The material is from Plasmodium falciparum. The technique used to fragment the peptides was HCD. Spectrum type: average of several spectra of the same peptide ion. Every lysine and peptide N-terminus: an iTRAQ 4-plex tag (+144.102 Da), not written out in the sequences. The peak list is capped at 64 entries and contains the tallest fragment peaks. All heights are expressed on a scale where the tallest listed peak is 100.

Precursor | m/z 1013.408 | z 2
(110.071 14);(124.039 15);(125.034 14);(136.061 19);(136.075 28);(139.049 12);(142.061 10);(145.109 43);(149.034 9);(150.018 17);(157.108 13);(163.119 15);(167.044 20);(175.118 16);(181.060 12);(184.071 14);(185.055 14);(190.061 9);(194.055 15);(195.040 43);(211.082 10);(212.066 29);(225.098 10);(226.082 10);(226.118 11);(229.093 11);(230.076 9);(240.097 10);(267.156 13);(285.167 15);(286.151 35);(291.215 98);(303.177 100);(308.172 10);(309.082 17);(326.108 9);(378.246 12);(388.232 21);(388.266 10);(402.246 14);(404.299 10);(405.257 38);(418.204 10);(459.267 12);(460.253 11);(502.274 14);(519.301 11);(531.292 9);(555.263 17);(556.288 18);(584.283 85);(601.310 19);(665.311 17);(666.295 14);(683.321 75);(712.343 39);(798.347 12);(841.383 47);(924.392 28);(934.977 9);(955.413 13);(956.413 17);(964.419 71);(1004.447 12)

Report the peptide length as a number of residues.
It has 14 residues.

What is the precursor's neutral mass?
Neutral mass: 2024.801 Da; formula: (m/z − 1.00728) × 2.

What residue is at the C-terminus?
The residue is arginine (R).

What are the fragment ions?
175.118 [y1], 303.177 [y2], 418.204 [y3], 555.263 [y4], 683.321 [y5], 798.347 [y6], 308.172 [b1], 584.283 [b3], 712.343 [b4], 841.383 [b5], 1004.447 [b6], 157.108 [y1-H2O], 285.167 [y2-H2O], 286.151 [y2-NH3], 665.311 [y5-H2O], 666.295 [y5-NH3], 924.392 [y8-H3PO4], 556.288 [a3], 964.419 [precursor-H3PO4²⁺], 110.071 [H immonium], 136.075 [Y immonium], 145.109 [cleaved tag]

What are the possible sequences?
YFEQEYGS(ph)DQHDQR - confident

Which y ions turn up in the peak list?
y1, y2, y3, y4, y5 and y6.

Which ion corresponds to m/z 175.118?
The peak at m/z 175.118 belongs to y1, i.e. the last residue (R), charge 1+.

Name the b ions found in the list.
b1, b3, b4, b5 and b6.